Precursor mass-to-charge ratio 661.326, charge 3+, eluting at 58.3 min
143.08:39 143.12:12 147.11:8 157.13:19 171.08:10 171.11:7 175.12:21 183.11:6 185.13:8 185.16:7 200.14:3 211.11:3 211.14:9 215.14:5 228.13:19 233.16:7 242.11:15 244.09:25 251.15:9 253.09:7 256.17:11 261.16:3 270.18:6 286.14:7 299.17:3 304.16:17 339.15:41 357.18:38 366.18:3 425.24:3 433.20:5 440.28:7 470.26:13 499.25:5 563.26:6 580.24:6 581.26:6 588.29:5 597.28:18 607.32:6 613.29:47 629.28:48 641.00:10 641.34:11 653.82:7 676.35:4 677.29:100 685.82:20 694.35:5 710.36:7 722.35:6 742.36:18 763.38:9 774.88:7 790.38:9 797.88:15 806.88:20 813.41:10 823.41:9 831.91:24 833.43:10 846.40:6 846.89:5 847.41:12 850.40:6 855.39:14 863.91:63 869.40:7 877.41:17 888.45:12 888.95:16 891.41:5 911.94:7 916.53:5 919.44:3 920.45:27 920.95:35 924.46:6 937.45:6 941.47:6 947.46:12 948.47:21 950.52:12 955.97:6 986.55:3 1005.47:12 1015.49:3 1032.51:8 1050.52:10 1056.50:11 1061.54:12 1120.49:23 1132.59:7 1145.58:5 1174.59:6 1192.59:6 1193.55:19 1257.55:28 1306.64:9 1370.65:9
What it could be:
1. AALNEIIHDQSLPM[Oxidation]EER | 99%
Elemental formula: C83H136N24O30S | Matched intensity: 73% | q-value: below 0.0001 | Protein: Small ribosomal subunit protein uS14 (rpsN, A1B040) | Protein positions: 25-41 | Organism: Paracoccus denitrificans
Fragment matches:
m/z 143.08: b2
m/z 157.13: int(AL-28)
m/z 175.12: y1
m/z 185.13: int(AL)
m/z 200.14: int(LN-28)
m/z 211.14: int(LP)
m/z 228.13: int(LN)
m/z 244.09: int(NE)
m/z 251.15: int(IH)
m/z 253.09: int(HD)
m/z 256.17: b3
m/z 299.17: int(ALN)
m/z 304.16: y2
m/z 339.15: y5^2
m/z 357.18: int(LNE)
m/z 366.18: int(IHD)
m/z 433.20: y3
m/z 470.26: int(LNEI)
m/z 499.25: b5
m/z 580.24: y4
m/z 588.29: b11-17^2
m/z 597.28: y10-64^2
m/z 613.29: y5-64
m/z 629.28: y10^2
m/z 653.82: y11-64^2
m/z 677.29: y5
m/z 685.82: y11^2
m/z 710.36: y12-64^2
m/z 742.36: y12^2
m/z 774.88: y13-64^2
m/z 790.38: y6
m/z 797.88: y13-18^2
m/z 806.88: y13^2
m/z 813.41: y7-64
m/z 831.91: y14-64^2
m/z 855.39: y14-17^2
m/z 863.91: y14^2
m/z 877.41: y7
m/z 888.45: y15-64^2
m/z 888.95: y15-64^2 isotope
m/z 911.94: y15-17^2
m/z 920.45: y15^2
m/z 920.95: y15^2 isotope
m/z 941.47: y8-64
m/z 955.97: y16^2
m/z 1005.47: y8
m/z 1056.50: y9-64
m/z 1120.49: y9
m/z 1174.59: b11-18
m/z 1192.59: b11
m/z 1193.55: y10-64
m/z 1257.55: y10
m/z 1306.64: y11-64

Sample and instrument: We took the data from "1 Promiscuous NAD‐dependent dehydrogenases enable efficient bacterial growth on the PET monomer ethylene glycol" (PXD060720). Species of origin: Paracoccus denitrificans SD1. Sample details: material: cells. The protease here was trypsin. Fragment spectra were generated by HCD and measured on Orbitrap Exploris 480.